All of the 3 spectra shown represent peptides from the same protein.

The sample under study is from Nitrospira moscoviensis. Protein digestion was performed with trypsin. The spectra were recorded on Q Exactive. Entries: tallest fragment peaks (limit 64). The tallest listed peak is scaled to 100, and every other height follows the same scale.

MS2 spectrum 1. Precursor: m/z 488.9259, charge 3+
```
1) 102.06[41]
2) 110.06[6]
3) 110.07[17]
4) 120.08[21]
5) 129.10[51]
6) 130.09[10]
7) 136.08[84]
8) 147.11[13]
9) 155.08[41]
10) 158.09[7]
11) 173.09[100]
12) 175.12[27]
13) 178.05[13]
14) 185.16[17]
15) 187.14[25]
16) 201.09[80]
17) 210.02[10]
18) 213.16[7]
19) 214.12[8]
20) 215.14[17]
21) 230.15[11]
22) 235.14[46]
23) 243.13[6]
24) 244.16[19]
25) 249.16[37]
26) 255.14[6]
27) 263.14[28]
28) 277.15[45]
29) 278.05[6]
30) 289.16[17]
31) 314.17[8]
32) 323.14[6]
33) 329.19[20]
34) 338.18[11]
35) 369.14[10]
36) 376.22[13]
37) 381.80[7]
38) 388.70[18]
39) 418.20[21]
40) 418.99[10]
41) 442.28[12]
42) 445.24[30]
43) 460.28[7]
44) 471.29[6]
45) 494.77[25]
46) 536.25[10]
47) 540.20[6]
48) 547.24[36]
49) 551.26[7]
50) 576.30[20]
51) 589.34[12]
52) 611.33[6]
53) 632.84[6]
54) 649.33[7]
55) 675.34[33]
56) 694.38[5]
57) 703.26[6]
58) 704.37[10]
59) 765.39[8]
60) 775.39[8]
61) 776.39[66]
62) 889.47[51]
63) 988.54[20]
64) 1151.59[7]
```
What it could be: {"AEIYVLTKEEGGR": "high, 99%"}
Fragment annotation: {"y1+ +R": 175.12, "y3+ +GG": 289.16, "y4+ +E": 418.20, "y5+ +E": 547.24, "y6+ +K": 675.34, "y6++": 338.18, "y7+ +T": 776.39, "y7++": 388.70, "y8+ +L": 889.47, "y8++": 445.24, "y9+ +V": 988.54, "y9++": 494.77, "y10+ +Y": 1151.59, "y11++ +I": 632.84, "b2+ +AE": 201.09, "b3+ +I": 314.17, "b5+ +YV": 576.30, "y1-NH3+": 158.09, "a2+": 173.09, "internal VL-CO": 185.16, "internal LT-CO": 187.14, "internal VL": 213.16, "internal LT": 215.14, "internal TK": 230.15, "internal YV-CO": 235.14, "internal EI": 243.13, "internal IY-CO": 249.16, "internal YV": 263.14, "internal IY": 277.15, "internal IYV": 376.22, "immonium E": 102.06, "immonium Y": 136.08}

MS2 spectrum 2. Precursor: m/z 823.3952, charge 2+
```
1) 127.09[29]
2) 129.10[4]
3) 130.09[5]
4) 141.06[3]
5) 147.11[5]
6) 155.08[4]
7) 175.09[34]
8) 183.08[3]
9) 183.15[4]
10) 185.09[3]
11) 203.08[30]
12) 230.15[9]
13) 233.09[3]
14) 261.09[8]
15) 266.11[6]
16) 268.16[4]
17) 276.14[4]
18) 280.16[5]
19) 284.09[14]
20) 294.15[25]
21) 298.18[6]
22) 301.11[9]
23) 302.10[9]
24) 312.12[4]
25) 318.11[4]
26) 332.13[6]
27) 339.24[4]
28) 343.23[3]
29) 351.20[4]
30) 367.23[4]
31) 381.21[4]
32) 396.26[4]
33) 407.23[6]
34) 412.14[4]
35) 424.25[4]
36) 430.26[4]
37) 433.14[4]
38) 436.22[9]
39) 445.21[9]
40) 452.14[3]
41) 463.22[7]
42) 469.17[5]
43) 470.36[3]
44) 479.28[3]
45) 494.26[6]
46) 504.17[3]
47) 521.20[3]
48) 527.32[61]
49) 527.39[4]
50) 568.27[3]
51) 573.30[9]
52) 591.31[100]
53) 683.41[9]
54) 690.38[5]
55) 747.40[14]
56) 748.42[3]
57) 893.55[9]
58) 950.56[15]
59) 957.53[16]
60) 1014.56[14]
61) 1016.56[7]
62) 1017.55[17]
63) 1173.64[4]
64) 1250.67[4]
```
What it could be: {"AMEGDQGPLGVPSIM(+15.99)K": "high, 99%"}
Fragment annotation: {"y1+ +K": 147.11, "y2+ +M(+15.99)": 294.15, "y3+ +I": 407.23, "y4+ +S": 494.26, "y5+ +P": 591.31, "y6+ +V": 690.38, "y7+ +G": 747.40, "y9+ +PL": 957.53, "y9++": 479.28, "y10+ +G": 1014.56, "b2+ +AM": 203.08, "b3+ +E": 332.13, "b5+ +GD": 504.17, "y1-H2O+": 129.10, "y1-NH3+": 130.09, "y2-CH4SO+": 230.15, "y2-H2O+": 276.14, "y3-CH4SO+": 343.23, "y4-CH4SO+": 430.26, "y5-CH4SO+": 527.32, "y5-H2O+": 573.30, "y7-CH4SO+": 683.41, "y9-CH4SO+": 893.55, "y10-CH4SO+": 950.56, "y13-CH4SO+": 1250.67, "a2+": 175.09, "internal GP-CO": 127.09, "internal GP": 155.08, "internal PS": 185.09, "internal ME-CO": 233.09, "internal ME": 261.09, "internal GPL": 268.16, "internal PSI-H2O": 280.16, "internal EGD-H2O": 284.09, "internal PSI": 298.18, "internal GDQ": 301.11, "internal EGD": 302.10, "internal MEG": 318.11, "internal PLGV": 367.23, "internal MEGD": 433.14, "internal PSIM(+15.99)": 445.21}

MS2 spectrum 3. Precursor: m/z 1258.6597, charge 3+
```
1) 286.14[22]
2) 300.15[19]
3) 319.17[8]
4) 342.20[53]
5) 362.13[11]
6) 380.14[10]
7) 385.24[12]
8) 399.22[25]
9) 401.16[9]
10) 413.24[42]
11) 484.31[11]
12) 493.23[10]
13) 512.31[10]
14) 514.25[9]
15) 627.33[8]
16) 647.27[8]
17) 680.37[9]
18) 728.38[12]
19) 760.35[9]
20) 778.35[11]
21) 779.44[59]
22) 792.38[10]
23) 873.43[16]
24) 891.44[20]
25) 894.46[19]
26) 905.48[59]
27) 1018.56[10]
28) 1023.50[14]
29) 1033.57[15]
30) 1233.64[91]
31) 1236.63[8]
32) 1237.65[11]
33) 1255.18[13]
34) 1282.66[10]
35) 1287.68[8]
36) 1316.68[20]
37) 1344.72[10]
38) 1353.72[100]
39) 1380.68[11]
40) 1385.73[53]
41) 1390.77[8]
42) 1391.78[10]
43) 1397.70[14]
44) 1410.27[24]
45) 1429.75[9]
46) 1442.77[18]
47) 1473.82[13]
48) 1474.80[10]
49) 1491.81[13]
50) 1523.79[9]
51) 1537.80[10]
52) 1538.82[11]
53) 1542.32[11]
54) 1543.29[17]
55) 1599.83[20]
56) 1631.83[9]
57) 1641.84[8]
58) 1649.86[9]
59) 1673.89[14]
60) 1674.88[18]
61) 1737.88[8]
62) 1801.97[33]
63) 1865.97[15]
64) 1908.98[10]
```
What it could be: {"LLDAVDTYIPTPQRPIDKPFLM(+15.99)PIEDVFTISGR": "high, 99%"}
Fragment annotation: {"y3+ +SGR": 319.17, "y6+ +FTI": 680.37, "y7+ +V": 779.44, "y8+ +D": 894.46, "y9+ +E": 1023.50, "y11+ +PI": 1233.64, "y12+ +M(+15.99)": 1380.68, "y15+ +PFL": 1737.88, "y16+ +K": 1865.97, "y24++": 1385.73, "y26++ +YI": 1523.79, "y28++ +DT": 1631.83, "b3+ +LLD": 342.20, "b4+ +A": 413.24, "b5+ +V": 512.31, "b6+ +D": 627.33, "b7+ +T": 728.38, "b8+ +Y": 891.44, "b17+": 1908.98, "y12-CH4SO+": 1316.68, "y13-CH4SO+": 1429.75, "y15-CH4SO+": 1673.89, "y16-CH4SO+": 1801.97, "y24-CH4SO++": 1353.72, "y26-CH4SO++": 1491.81, "y28-CH4SO++": 1599.83, "b8-H2O+": 873.43, "b27-H2O++": 1538.82, "a4+": 385.24, "a5+": 484.31, "internal DAV": 286.14, "internal LDA": 300.15, "internal DTY-H2O": 362.13, "internal DTY": 380.14, "internal LDAV": 399.22, "internal DAVD": 401.16, "internal DTYI": 493.23, "y15-CH4SO+ M+1": 1674.88}

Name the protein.
Elongation factor Tu (tufB, A0A0K2G9S8).

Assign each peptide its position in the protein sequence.
AMEGDQGPLGVPSIMK (183-198), LLDAVDTYIPTPQRPIDKPFLMPIEDVFTISGR (199-231), AEIYVLTKEEGGR (314-326).

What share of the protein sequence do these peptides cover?
15% of the sequence (62 out of 401 residues).